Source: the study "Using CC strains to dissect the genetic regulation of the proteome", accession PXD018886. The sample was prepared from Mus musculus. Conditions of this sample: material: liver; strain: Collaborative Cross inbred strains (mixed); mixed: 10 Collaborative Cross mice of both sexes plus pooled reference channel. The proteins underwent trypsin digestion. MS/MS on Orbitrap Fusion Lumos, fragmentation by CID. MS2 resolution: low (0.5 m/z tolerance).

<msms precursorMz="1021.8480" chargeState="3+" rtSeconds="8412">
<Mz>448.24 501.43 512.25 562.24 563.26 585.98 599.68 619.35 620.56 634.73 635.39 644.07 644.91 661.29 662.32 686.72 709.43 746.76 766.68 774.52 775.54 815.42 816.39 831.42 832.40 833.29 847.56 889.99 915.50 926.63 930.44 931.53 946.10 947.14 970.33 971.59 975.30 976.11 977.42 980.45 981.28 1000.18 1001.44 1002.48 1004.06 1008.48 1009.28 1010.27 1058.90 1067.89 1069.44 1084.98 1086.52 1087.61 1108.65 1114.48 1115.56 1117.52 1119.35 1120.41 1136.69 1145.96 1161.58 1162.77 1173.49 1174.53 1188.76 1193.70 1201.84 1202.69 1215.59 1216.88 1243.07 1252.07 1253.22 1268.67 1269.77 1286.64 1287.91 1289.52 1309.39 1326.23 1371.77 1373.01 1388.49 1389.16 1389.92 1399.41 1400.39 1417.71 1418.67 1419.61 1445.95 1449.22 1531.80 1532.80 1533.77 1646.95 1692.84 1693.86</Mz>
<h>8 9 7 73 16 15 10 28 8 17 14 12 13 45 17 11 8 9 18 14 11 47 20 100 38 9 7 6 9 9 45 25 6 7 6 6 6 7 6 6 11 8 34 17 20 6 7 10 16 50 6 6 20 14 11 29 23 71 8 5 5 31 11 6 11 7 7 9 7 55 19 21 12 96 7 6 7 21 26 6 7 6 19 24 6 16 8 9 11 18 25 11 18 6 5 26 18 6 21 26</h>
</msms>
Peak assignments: y(3) (448.24) | y(4) (562.24) | y(5) (661.29) | y(6) (774.52) | y(7) (831.42) | y(8) (930.44) | y(10) (1086.52) | y(11) (1173.49) | y(13) (1371.77) | y(13)^2 (686.72) | y(14) (1531.80) | y(18)^2 (975.30) | b(4) (619.35) | b(6) (815.42) | b(7) (1001.44) | b(7)^2 (501.43) | b(8) (1114.48) | b(9) (1215.59) | b(10) (1286.64) | b(11) (1417.71) | b(12) (1532.80) | b(13) (1692.84) | b(15)^2 (946.10) | b(18)^2 (1067.89) | b(19)^2 (1117.52) | b(20)^2 (1145.96) | b(22)^2 (1252.07) | b(24)^2 (1389.16) | b(10)-H2O (1268.67) | b(16)-H2O^2 (980.45) | b(20)-H2O^2 (1136.69) | y(4) 13C (563.26) | y(5) 13C (662.32) | b(6) 13C (816.39) | y(7) 13C (832.40) | y(8) 13C (931.53) | b(7) 13C (1002.48) | y(10) 13C (1087.61) | b(8) 13C (1115.56) | b(12) 13C (1533.77) | b(13) 13C (1693.86)
Sequences that fit:
1) (tmt)-SSSQPVWLTAMDC(cam)PTSGVVGLVNC(cam)LR | 99%
Modified residues: a TMT 6/10/11-plex tag on the N-terminus, carbamidomethylation on C13 and carbamidomethylation on C24 | Elemental formula: C128[13C]4H216N35[15N]O41S3 | Protein: Fatty acid synthase (Fasn, P19096) | Protein positions: 1429-1454 | Species: Mus musculus | Measured neutral mass: 3062.522 Da | Peptide ends: one end was not made by the enzyme | Order taken from the database: S1-Q4, P5-V6, P14-T15, G17-V18, L25-R26